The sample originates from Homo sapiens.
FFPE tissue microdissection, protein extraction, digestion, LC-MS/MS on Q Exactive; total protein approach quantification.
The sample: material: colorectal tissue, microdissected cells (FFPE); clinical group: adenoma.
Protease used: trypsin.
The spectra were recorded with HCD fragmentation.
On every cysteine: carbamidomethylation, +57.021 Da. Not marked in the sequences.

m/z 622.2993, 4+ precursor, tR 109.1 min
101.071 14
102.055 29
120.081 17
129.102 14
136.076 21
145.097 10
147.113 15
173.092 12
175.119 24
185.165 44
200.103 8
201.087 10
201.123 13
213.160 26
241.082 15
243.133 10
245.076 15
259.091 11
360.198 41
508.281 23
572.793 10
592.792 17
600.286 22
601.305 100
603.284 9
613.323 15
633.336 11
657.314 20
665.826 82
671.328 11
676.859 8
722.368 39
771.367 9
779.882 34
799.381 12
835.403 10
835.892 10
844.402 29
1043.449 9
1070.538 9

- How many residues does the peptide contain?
  Residue count: 23.

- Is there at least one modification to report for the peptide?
  Nope.

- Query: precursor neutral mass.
  Mass (neutral) 2485.168 Da, computed as (m/z − 1.00728) × 4.

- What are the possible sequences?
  {"IVEEEAQEDLEGLRGSQNEGAGR": "99%"}

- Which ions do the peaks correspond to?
  immonium Q: 101.071
immonium E: 102.055
int EA-CO: 173.092
y1: 175.119
a2: 185.165
int AQ: 200.103
int EA: 201.087
b2: 213.160
int EE-H2O: 241.082
int LE: 243.133
int ED: 245.076
int EE: 259.091
y4: 360.198
y11(2+): 572.793
y12-NH3(2+): 592.792
b5: 600.286
y12(2+): 601.305
y6: 603.284
y13-NH3(2+): 657.314
y13(2+): 665.826
b6: 671.328
y14(2+): 722.368
y15-NH3(2+): 771.367
y15(2+): 779.882
b7: 799.381
y16-H2O(2+): 835.403
y16-NH3(2+): 835.892
y16(2+): 844.402
b9: 1043.449

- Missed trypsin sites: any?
  The chain stayed uncut after R14, which makes 1.